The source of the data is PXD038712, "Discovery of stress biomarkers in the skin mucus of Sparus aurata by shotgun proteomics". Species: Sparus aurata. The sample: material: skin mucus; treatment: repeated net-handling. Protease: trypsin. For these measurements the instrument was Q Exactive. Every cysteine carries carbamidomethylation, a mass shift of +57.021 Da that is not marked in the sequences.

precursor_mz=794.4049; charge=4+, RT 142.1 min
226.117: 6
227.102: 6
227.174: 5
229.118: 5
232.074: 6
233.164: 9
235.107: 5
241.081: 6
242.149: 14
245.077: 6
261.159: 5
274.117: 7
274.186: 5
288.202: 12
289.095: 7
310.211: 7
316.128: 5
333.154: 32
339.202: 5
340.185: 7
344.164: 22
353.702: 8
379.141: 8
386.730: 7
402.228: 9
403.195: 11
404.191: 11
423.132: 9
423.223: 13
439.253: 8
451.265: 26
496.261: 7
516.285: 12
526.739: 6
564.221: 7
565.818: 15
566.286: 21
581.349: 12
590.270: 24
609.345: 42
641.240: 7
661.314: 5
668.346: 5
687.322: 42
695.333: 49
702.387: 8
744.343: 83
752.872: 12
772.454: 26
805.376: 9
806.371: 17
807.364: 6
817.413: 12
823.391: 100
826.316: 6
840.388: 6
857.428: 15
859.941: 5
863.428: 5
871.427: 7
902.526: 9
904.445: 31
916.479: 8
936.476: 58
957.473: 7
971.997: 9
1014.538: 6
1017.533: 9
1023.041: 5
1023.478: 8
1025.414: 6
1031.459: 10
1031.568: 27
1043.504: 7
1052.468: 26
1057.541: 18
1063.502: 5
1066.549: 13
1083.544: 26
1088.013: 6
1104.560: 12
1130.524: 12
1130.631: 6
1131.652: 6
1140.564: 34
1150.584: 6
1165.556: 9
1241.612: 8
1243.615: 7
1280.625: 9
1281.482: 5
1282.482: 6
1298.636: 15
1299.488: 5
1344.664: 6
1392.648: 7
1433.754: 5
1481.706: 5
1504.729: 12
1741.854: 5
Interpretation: NRPQLPPVEVMATPYHTLSWLGPPCASR 0.99
Modified residues: only the fixed ones; Molecular formula: C142H220N40O39S2; Precursor mass error: +0.1 ppm; Bonds covered: 18 of 27; Taxon: Sparus aurata; Order taken from the database: N1-P3, A12-T13, P14-H16, P24-R28
What each peak is:
339.202	internal PQL
344.164	y6++
353.702	b6++
402.228	b7++
423.223	internal PPVE
496.261	b4
516.285	b9++
565.818	b10++
581.349	a5
590.270	y5
609.345	b5
687.322	y6
744.343	y7
857.428	y8
871.427	y15++
902.526	b8
936.476	y25+++
957.473	y17++
1014.538	b9-NH3
1023.041	b18++
1031.568	b9
1043.504	y9
1057.541	b19-H2O++
1066.549	b19++
1130.631	b10
1150.584	b20-H2O++
1243.615	y11
1344.664	y12
1433.754	b13
1741.854	y15